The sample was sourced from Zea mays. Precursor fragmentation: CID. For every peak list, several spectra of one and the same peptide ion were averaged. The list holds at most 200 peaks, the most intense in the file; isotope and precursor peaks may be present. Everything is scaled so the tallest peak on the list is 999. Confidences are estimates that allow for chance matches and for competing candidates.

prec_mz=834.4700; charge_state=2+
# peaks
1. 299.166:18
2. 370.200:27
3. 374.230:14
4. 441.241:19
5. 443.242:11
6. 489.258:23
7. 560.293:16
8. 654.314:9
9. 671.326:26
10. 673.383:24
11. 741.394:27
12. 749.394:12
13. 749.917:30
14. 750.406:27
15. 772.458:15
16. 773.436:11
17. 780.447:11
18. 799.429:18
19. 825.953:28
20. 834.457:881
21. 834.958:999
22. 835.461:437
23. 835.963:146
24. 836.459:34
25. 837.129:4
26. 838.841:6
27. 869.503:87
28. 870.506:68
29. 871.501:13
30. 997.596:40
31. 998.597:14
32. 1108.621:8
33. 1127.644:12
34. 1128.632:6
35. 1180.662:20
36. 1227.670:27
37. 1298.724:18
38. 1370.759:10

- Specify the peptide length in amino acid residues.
  Peptide length = 17 residues.

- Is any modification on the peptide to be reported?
  Yes, record deamidation on N13.

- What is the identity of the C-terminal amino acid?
  K, lysine.

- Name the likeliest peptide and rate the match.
  VAQAATEKPVLAN(+0.98)GVAK
Probability: 99%

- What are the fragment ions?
  - b3, 299.166
- b4, 370.200
- y4, 374.230
- b5, 441.241
- y5, 489.258
- y6, 560.293
- b7-NH3, 654.314
- b7, 671.326
- y7, 673.383
- y15²⁺, 749.394
- y8, 772.458
- b8, 799.429
- precursor-NH3²⁺, 825.953
- precursor²⁺, 834.457
- precursor²⁺ M+1, 834.958
- precursor²⁺ M+2, 835.461
- precursor²⁺ M+3, 835.963
- y9, 869.503
- y9 M+1, 870.506
- y9 M+2, 871.501
- y10, 997.596
- y10 M+1, 998.597
- b11, 1108.621
- y12, 1227.670
- y13, 1298.724

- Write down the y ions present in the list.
  y4, y5, y6, y7, y8, y9, y10, y12, y13 and y15.

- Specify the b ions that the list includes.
  b3, b4, b5, b7, b8 and b11.

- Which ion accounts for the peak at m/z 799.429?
  m/z: 799.429 | Ion: b8 | Description: the first 8 residues (VAQAATEK), charge 1+